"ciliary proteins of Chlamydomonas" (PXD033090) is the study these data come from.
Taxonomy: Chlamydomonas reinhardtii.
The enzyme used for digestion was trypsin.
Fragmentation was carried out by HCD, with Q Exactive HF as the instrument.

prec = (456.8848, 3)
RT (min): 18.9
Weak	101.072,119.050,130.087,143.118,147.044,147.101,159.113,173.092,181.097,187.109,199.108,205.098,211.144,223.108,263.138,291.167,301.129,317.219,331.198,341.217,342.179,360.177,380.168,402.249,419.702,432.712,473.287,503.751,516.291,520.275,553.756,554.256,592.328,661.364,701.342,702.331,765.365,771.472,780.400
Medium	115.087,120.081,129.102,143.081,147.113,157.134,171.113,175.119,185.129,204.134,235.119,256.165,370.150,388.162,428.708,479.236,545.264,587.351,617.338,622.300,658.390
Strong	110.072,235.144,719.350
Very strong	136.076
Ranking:
- YVSYHPTVSC(+57.02)R | 99%
Modifications: carbamidomethylation on C10 | Molecular formula: C60H89N17O18S | Calculated mass: 1367.6292 Da | Precursor mass error: +2.4 ppm | Observed mass: 1367.633 Da
Explained peaks: 175.119 = y1, 622.300 = y5, 719.350 = y6, 360.177 = y6^2, 428.708 = y7^2, 553.756 = y9^2, 263.138 = b2, 701.342 = y6-18, 702.331 = y6-17, 419.702 = y7-18^2, 235.144 = a2, 159.113 = int. VS-28, 171.113 = int. PT-28, 181.097 = int. PT-18, 187.109 = int. VS, 199.108 = int. PT, 235.119 = int. HP, 301.129 = int. YH, 370.150 = int. SYH-18, 388.162 = int. SYH, 110.072 = H immonium, 136.076 = Y immonium, 554.256 = y9^2 iso1